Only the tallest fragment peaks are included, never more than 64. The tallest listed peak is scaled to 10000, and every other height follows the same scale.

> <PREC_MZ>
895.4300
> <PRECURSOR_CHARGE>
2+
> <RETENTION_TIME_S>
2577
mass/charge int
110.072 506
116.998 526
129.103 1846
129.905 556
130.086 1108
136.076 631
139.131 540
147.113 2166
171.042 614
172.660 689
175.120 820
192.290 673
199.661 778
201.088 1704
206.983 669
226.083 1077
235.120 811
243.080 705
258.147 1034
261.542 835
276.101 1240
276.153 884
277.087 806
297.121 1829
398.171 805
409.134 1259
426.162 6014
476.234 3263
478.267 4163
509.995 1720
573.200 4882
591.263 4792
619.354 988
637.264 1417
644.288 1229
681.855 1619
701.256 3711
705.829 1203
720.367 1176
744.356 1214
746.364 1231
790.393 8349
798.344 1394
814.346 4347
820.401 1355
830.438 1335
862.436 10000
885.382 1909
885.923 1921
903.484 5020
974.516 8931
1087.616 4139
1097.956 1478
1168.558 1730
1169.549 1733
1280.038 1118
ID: Q[Deamidated]NAEMQLAIAKDEAEK
Chance of being right: 0.45
Close rivals: QN[Deamidated]AEMQLAIAKDEAEK - 0.25; QNAEMQ[Deamidated]LAIAKDEAEK - 0.15; other - 0.15
Positional isomers that this scan does not fully resolve.
Source protein: Stromal interaction molecule 2 (STIM2, Q9P246); Residues: 371-386; Neutral mass: 1788.845 Da
Assignments, assuming the first:
129.103 y1-H2O
130.086 y1-NH3
147.113 y1
201.088 int. AE
226.083 b2-H2O
258.147 y2-H2O
276.153 y2
297.121 b3-H2O
426.162 b4-H2O
476.234 y4
591.263 y5
790.393 y7
798.344 b7-H2O
903.484 y8
974.516 y9

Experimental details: Source organism: Homo sapiens. enzyme=trypsin. Fragmentation by HCD.